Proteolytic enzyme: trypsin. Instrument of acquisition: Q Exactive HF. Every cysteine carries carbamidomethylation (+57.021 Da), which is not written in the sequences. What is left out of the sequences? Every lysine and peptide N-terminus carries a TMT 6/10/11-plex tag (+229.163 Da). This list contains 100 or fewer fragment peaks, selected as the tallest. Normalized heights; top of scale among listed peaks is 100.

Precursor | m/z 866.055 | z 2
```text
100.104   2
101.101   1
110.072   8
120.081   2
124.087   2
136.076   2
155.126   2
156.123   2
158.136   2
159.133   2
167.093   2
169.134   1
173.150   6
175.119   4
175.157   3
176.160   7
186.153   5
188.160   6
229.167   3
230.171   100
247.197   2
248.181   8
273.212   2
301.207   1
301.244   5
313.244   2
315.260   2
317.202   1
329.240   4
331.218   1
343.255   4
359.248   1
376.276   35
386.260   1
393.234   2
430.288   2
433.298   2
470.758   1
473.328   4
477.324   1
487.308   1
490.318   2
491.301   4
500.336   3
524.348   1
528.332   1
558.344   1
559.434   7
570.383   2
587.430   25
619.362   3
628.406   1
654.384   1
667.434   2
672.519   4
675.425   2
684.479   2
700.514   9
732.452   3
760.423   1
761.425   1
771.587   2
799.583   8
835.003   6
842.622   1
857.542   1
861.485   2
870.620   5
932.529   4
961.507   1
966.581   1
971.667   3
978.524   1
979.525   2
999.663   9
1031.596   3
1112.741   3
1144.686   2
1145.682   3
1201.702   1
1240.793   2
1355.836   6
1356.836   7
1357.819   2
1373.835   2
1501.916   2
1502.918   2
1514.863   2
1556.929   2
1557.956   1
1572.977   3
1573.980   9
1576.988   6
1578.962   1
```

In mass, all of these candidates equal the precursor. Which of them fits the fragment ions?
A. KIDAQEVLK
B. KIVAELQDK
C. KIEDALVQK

Pick B, KIVAELQDK.

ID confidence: 0.99
Explained peaks: whole tag at 230.171, y1-NH3 at 359.248, y1 at 376.276, y2 at 491.301, b5^2 at 500.336, a1 at 559.434, b1 at 587.430, y3 at 619.362, a2 at 672.519, b2 at 700.514, y4 at 732.452, a3 at 771.587, b3 at 799.583, a4 at 842.622, prec-NH3^2 at 857.542, y5 at 861.485, b4 at 870.620, y6 at 932.529, a5 at 971.667, b5 at 999.663, y7 at 1031.596, b6 at 1112.741, y8 at 1144.686, y8 13C at 1145.682, b8 at 1355.836, b8 13C at 1356.836